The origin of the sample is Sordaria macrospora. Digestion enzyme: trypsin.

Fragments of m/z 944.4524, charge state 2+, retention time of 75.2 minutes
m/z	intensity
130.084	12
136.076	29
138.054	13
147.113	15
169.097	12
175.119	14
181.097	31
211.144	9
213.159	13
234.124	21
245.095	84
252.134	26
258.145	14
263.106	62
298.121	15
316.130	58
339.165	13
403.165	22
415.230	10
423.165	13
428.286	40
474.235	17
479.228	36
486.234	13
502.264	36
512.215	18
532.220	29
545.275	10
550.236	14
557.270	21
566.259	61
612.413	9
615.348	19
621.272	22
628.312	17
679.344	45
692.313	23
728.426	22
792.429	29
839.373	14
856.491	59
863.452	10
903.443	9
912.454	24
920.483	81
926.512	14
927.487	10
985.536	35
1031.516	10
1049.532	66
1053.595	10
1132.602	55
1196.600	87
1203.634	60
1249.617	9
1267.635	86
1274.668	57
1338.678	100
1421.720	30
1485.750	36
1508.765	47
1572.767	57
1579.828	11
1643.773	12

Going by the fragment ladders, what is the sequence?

Since the precursor at m/z 944.4524 has charge 2+, its neutral mass is 1886.890 Da.

Reading the y ions from the C-terminus, with water plus a proton (19.018) as the start:
y1 147.113: +128.095 = K
y(n) 479.228: +332.115 = a gap (residues unknown)
y(n) 566.259: +87.031 = S
y(n) 679.344: +113.085 = L/I
y(n) 792.429: +113.085 = L/I
y(n) 863.452: +71.023 = A
y(n) 920.483: +57.031 = G
y(n) 1049.532: +129.049 = E
y(n) 1196.600: +147.068 = F
y(n) 1267.635: +71.035 = A
y(n) 1338.678: +71.043 = A
y(n) 1485.750: +147.072 = F
y(n) 1572.767: +87.017 = S
Gap from the last y ion to MH+: 315.13 = tentatively E + W, order unknown

Series: b; read from: N-terminus; start: a proton (1.007):
b2 245.095: +244.088 = tentatively D + E, or M(+15.99) + P, order unknown
b3 316.130: +71.035 = A
b4 403.165: +87.035 = S
b5 550.236: +147.071 = F
b6 621.272: +71.036 = A
b7 692.313: +71.041 = A
b8 839.373: +147.060 = F

Sequence with mass gaps: (244.088 Da)ASFAAFEGALLS(332.115 Da)K. Leu and Ile weigh the same, so both are written L.

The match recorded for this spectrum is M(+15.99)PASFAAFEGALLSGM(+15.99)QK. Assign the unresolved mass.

244.088: M(+15.99)P, 244.088 by calculation
332.115: GM(+15.99)Q, 332.115 by calculation
Calculated mass 1886.891 Da; observed 1886.890 Da.

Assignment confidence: secure
Assigned peaks: 147.113: y1; 479.228: y4; 566.259: y5; 679.344: y6; 792.429: y7; 863.452: y8; 920.483: y9; 1049.532: y10; 1196.600: y11; 1267.635: y12; 1338.678: y13; 1485.750: y14; 1572.767: y15; 245.095: b2; 316.130: b3; 403.165: b4; 550.236: b5; 621.272: b6; 692.313: b7; 839.373: b8; 130.084: y1-NH3; 258.145: y2-NH3; 415.230: y4-CH4SO; 502.264: y5-CH4SO; 615.348: y6-CH4SO; 728.426: y7-CH4SO; 856.491: y9-CH4SO; 985.536: y10-CH4SO; 1031.516: y10-H2O; 1132.602: y11-CH4SO; 1203.634: y12-CH4SO; 1249.617: y12-H2O; 1274.668: y13-CH4SO; 1508.765: y15-CH4SO; 181.097: b2-CH4SO; 252.134: b3-CH4SO; 298.121: b3-H2O; 339.165: b4-CH4SO; 486.234: b5-CH4SO; 532.220: b5-H2O; 557.270: b6-CH4SO; 628.312: b7-CH4SO; 912.454: prec-CH4SO++; 169.097: internal-PA; 474.235: internal-PASFA; 545.275: internal-PASFAA